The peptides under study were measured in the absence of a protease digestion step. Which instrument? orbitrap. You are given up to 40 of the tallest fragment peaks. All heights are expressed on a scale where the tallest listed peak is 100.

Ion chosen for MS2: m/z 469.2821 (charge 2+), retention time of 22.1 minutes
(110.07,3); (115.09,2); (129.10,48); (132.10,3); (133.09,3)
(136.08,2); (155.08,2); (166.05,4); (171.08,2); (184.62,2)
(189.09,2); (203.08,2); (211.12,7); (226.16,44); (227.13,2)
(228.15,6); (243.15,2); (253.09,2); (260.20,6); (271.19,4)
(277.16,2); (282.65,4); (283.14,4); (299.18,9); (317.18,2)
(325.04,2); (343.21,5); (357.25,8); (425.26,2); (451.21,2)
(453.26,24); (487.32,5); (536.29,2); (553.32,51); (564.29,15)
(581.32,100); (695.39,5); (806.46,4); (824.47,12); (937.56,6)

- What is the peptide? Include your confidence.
  ARAPGQPKI, probability 99%

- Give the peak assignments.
  y1 (132.10), y2 (260.20), y3 (357.25), b2 (228.15), b3 (299.18), b5 (453.26), b5 2+ (227.13), b6 (581.32), b8 (806.46), b2-NH3 (211.12), b6-NH3 (564.29), b6-NH3 2+ (282.65), a3 (271.19), a5 (425.26), a6 (553.32), parent (937.56), int PG (155.08), int PK (226.16), int PGQ (283.14)

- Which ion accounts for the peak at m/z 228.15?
  m/z 228.15 is labelled b2, which refers to the first 2 residues (AR), charge 1+.